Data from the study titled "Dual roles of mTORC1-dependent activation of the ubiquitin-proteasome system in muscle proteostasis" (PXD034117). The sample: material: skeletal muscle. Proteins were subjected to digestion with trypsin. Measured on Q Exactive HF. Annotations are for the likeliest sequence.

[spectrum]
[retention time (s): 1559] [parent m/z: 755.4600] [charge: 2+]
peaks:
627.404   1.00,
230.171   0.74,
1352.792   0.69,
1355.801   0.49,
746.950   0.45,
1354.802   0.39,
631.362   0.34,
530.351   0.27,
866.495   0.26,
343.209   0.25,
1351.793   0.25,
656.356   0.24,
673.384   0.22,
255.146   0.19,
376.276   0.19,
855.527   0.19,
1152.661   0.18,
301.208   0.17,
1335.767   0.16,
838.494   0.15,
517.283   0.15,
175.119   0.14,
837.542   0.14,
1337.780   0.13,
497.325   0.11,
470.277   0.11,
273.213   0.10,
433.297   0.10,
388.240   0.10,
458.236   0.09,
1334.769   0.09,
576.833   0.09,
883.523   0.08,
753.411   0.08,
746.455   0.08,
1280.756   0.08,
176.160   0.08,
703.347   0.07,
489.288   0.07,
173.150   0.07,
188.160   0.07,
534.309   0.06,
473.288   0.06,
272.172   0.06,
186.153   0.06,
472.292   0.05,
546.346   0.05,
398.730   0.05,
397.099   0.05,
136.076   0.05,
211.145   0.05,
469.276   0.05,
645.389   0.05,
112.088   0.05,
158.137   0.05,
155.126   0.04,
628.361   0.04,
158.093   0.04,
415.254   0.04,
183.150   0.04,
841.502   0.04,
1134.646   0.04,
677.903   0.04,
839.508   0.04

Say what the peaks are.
{"y1 +K(+229.16)": 376.276, "y2 +G": 433.297, "y3 +P": 530.351, "y4 +P": 627.404, "y6 +PL": 837.542, "y7(2+) +R": 497.325, "b1 +(+229.16)-A": 301.208, "b2 +S": 388.240, "b3 +E": 517.283, "b4 +R": 673.384, "b6 +PL": 883.523, "b9 +PPG": 1134.646, "b4-NH3": 656.356, "b5-NH3": 753.411, "b6-NH3": 866.495, "a1": 273.213, "a3": 489.288, "a4": 645.389, "a6": 855.527, "parent-H2O(2+)": 746.455, "parent-NH3(2+)": 746.950, "Imm-R-NH3": 112.088, "whole tag": 230.171}

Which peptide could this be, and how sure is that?
(+229.16)-ASERPLPPGK(+229.16)
Confidence: probable
Other candidates: none found